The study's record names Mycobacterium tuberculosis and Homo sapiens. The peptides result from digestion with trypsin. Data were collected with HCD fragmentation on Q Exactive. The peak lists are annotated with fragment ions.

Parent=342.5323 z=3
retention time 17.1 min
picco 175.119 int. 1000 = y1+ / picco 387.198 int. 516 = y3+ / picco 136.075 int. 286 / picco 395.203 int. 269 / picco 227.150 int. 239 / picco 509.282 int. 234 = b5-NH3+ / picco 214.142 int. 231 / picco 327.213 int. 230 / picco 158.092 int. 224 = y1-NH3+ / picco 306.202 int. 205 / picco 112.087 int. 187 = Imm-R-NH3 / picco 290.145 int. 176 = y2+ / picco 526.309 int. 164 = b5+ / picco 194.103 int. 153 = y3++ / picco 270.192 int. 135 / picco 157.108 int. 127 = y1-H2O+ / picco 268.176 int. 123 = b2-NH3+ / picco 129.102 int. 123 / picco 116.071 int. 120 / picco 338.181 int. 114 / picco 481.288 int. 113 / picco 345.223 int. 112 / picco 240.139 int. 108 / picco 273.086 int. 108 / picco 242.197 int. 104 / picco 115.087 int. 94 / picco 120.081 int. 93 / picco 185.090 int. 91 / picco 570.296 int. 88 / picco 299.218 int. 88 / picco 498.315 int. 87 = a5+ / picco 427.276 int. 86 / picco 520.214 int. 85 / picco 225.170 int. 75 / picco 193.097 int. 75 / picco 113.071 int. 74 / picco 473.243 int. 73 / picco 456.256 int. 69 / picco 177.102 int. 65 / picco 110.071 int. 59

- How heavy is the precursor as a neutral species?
  1024.575 Da, calculated as (m/z − 1.00728) × 3.

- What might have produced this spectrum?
  KRPSGIPDR 0.98

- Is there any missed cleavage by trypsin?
  1 skipped, after K1.

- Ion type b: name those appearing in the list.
  b5.